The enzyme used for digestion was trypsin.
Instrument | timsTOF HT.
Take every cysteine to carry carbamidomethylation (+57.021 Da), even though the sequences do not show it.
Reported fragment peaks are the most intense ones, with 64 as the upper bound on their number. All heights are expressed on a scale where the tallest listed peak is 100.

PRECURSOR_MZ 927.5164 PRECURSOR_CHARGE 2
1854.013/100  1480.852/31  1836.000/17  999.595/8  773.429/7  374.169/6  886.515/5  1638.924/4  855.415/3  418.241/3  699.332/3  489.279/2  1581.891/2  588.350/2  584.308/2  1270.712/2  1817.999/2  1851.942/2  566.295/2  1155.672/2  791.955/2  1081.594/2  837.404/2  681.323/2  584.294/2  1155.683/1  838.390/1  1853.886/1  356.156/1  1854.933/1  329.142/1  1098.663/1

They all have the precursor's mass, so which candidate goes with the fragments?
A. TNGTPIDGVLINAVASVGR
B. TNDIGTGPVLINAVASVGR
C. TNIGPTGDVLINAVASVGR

Which one? A, TNGTPIDGVLINAVASVGR.

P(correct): 0.99
Ions assigned:
prec 1854.013
y15 1480.852
y10 999.595
y8 773.429
b4 374.169
y9 886.515
y17 1638.924
b9 855.415
y4 418.241
b7 699.332
y5 489.279
y16 1581.891
y6 588.350
b6 584.308
y13 1270.712
b6-H2O 566.295
b11 1081.594
b9-H2O 837.404
b7-H2O 681.323
y12 1155.683
b9-NH3 838.390
b4-H2O 356.156
y11 1098.663